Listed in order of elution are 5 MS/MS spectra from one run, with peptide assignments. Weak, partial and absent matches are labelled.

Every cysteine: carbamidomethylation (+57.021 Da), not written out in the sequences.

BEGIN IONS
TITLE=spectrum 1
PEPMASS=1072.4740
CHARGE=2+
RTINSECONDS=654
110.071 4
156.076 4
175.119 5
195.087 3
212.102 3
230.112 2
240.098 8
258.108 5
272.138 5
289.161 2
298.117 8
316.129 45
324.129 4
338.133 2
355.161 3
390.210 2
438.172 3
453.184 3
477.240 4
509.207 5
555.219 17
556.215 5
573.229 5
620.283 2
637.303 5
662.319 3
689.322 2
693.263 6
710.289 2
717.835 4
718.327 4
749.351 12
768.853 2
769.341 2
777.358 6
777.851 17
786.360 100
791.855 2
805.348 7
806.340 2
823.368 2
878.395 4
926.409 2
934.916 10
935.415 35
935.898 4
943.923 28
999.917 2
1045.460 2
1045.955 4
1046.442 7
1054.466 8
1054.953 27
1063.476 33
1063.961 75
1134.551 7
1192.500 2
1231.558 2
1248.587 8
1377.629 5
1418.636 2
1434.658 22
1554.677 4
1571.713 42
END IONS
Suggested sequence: QEPW(diox)HGENAKGESGQSTNR - 0.90
Precursor error: +0.9 ppm
Cleavages seen: 15 of 18
Marked peaks: {"imm(H)": 110.071, "y1": 175.119, "int(HG)": 195.087, "a2": 230.112, "b2-H2O": 240.098, "b2": 258.108, "y2-NH3": 272.138, "y2": 289.161, "int(PW(diox))": 316.129, "int(HGE)": 324.129, "b3-NH3": 338.133, "b3": 355.161, "y3": 390.210, "int(HGEN)": 438.172, "int(PW(diox)H)": 453.184, "y4": 477.240, "b4-H2O": 555.219, "b4": 573.229, "y6": 662.319, "y13 2+": 689.322, "b5-NH3": 693.263, "b5": 710.289, "y14 2+": 717.835, "y7": 749.351, "y15-H2O 2+": 777.358, "y15-NH3 2+": 777.851, "y15 2+": 786.360, "y8": 878.395, "y17-H2O 2+": 934.916, "y9": 935.415, "y17 2+": 943.923, "precursor-H2O 2+": 1063.476, "precursor-NH3 2+": 1063.961, "y11": 1134.551, "b10-NH3": 1192.500, "y12-NH3": 1231.558, "y12": 1248.587, "y13": 1377.629, "y14": 1434.658, "y15-NH3": 1554.677, "y15": 1571.713}

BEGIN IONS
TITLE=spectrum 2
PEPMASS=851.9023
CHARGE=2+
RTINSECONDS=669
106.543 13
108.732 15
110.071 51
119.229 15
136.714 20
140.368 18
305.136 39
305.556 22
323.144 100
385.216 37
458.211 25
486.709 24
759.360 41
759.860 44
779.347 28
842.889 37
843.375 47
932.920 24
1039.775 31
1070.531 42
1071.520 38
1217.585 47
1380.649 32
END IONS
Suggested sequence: GQHYFGQKDQQ(deam)HTK - 0.35 / GQHYFGQ(deam)KDQQHTK - 0.30 / GQHYFGQKDQ(deam)QHTK - 0.25
Positional isomers that this scan does not fully resolve.
Marked peaks under the best match: {"imm(H)": 110.071, "b3-H2O": 305.136, "b3": 323.144, "y3": 385.216, "y12 2+": 759.360, "y12 2+ isotope": 759.860, "precursor-H2O 2+": 842.889, "precursor-NH3 2+": 843.375, "y9": 1070.531, "y10": 1217.585, "y11": 1380.649}

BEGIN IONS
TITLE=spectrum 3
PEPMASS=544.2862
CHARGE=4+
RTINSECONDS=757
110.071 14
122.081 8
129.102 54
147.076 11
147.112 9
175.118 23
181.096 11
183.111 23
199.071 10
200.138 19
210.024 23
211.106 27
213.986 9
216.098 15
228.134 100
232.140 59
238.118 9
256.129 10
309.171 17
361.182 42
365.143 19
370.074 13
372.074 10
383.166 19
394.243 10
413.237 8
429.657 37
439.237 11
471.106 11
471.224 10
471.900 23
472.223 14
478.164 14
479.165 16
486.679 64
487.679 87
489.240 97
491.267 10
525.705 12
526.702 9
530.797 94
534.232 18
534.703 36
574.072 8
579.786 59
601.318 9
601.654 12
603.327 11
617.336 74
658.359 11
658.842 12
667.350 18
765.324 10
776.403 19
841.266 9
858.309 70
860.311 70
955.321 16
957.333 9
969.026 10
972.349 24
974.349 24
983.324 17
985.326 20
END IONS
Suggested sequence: SQRHLGGSQQLLHNKQEGR isolated at M+1 - 0.30 / SQ(deam)RHLGGSQQLLHNKQEGR - 0.15 / SQR(cit)HLGGSQQLLHNKQEGR - 0.10
Marked peaks under the best match: {"imm(H)": 110.071, "y1": 175.118, "y3 2+": 181.096, "b2-NH3": 199.071, "b2": 216.098, "int(LGG)": 228.134, "y2": 232.140, "y5 2+": 309.171, "y3": 361.182, "y4": 489.240, "y8 2+": 491.267, "y16 3+": 601.318, "y16 3+ isotope": 601.654, "y10-NH3 2+": 603.327, "y5": 617.336, "y11-NH3 2+": 667.350, "y14 2+": 776.403}

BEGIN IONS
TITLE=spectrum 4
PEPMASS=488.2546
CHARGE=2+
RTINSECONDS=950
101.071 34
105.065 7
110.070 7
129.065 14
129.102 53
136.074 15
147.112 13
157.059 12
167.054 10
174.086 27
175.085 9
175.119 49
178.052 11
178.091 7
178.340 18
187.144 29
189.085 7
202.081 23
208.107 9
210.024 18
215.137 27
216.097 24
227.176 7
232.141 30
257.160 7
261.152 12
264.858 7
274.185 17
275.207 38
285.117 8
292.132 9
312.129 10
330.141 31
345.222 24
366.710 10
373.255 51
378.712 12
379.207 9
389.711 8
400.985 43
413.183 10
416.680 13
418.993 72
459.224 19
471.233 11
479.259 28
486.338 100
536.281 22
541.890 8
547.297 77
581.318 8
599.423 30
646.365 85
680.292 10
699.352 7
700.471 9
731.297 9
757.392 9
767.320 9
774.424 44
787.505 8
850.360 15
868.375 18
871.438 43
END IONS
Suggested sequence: NSQVW(ox)LGR - 0.90
Precursor error: +1.3 ppm
Cleavages seen: 6 of 7
Marked peaks: {"imm(Q)": 101.071, "a2": 174.086, "y1": 175.119, "b2": 202.081, "y2": 232.141, "b3-H2O": 312.129, "b3": 330.141, "y3": 345.222, "y6-NH3 2+": 379.207, "y4": 547.297, "y5": 646.365, "y6-NH3": 757.392, "y6": 774.424}

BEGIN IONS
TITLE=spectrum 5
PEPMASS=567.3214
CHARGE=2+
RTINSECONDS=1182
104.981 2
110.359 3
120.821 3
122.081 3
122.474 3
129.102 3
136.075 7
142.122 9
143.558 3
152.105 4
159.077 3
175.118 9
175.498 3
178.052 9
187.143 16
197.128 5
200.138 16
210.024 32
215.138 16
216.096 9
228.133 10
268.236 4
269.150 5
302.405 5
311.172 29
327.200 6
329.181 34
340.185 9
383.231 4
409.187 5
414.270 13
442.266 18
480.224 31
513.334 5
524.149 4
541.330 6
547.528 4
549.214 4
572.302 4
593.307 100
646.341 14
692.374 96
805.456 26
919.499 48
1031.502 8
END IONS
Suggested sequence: LTNLVIAM(diox)AR - 0.90
Precursor error: +0.7 ppm
Cleavages seen: 7 of 9
Marked peaks: {"y1": 175.118, "a2": 187.143, "b2-H2O": 197.128, "int(NL-CO)": 200.138, "b2": 215.138, "int(TN)": 216.096, "int(NL)": 228.133, "b3-H2O": 311.172, "int(NLV)": 327.200, "b3": 329.181, "y3": 409.187, "a4": 414.270, "b4": 442.266, "y4": 480.224, "a5": 513.334, "b5": 541.330, "y5": 593.307, "y6": 692.374, "y7": 805.456, "y8": 919.499}

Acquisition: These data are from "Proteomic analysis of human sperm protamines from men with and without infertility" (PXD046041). The biological source of the sample is Homo sapiens. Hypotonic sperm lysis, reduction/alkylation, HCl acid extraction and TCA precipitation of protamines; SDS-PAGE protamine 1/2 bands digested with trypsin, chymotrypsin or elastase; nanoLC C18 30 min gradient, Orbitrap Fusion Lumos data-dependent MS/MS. Digested with trypsin. Source instrument: Orbitrap Fusion Lumos.